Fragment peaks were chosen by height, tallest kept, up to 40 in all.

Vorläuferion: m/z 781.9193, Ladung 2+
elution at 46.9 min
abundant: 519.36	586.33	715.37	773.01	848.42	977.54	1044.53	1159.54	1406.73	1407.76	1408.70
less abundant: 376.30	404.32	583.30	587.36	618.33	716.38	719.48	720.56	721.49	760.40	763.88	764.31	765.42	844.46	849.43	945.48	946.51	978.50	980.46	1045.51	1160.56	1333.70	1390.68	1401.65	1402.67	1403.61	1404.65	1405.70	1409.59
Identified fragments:
- y6, 586.33
- y7 +Q[Deamidated], 715.37
- y8 +E, 844.46
- y9 +T, 945.48
- y10 +V, 1044.53
- y11 +D, 1159.54
- b1 +[TMTpro]-V, 404.32
- b2 +D, 519.36
- b3 +V, 618.33
- b4 +T, 719.48
- b5 +E, 848.42
- b6 +Q[Deamidated], 977.54
- a1, 376.30
- p-18(2+), 773.01
- y6 M+1, 587.36
- y7 M+1, 716.38
- b5 M+1, 849.43
- y9 M+1, 946.51
- b6 M+1, 978.50
- y10 M+1, 1045.51
- y11 M+1, 1160.56
Hits:
- [TMTpro]-VDVTEQ[Deamidated]PGLSGR | 99%
Modifications: a TMTpro tag on the N-terminus and deamidation on Q6; Calculated monoisotopic mass: 1561.8272 Da; Precursor mass error: -2.0 ppm; Species: Homo sapiens; Measured neutral mass: 1561.824 Da; Stretches of unproven order: P7-R12

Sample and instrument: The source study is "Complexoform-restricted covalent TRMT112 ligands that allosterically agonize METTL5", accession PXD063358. Species sampled: Homo sapiens. Protease: trypsin. Ions fragmented via CID. MS2 resolution: low (0.5 m/z tolerance).